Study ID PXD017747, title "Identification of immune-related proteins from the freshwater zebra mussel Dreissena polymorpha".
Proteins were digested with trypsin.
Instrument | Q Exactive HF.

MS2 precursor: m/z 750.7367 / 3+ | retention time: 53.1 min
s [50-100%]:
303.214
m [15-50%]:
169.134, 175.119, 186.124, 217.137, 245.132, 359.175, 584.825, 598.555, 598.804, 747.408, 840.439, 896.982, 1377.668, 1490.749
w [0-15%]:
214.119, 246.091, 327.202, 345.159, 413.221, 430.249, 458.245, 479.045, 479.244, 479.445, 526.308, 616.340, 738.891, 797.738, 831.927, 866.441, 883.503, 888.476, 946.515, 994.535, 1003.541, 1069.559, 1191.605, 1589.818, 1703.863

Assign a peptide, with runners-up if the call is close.
IMNVIGEPIDERGPIPTDKR
Conf.: 0.99

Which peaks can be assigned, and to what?
- y1, 175.119
- y2, 303.214
- y5, 616.340
- y8, 883.503
- y10^2+, 584.825
- y13^2+, 747.408
- y15^2+, 840.439
- y16^2+, 896.982
- y17^2+, 946.515
- y18^2+, 1003.541
- b2, 245.132
- b3, 359.175
- b4, 458.245
- y13-NH3^2+, 738.891
- y15-NH3^2+, 831.927
- y16-NH3^2+, 888.476
- y18-H2O^2+, 994.535
- a2, 217.137
- a4, 430.249
- int. NV-CO, 186.124
- int. NV, 214.119
- int. MN, 246.091
- int. NVI, 327.202
- int. MNV, 345.159

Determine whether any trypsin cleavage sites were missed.
2 missed: after R12 and K19.

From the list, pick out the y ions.
y1, y2, y5, y8, y10, y13, y15, y16, y17 and y18.

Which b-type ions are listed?
b2, b3 and b4.

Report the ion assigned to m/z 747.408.
m/z 747.408 is identified as y13^2+, representing the last 13 residues (PIDERGPIPTDKR), charge 2+.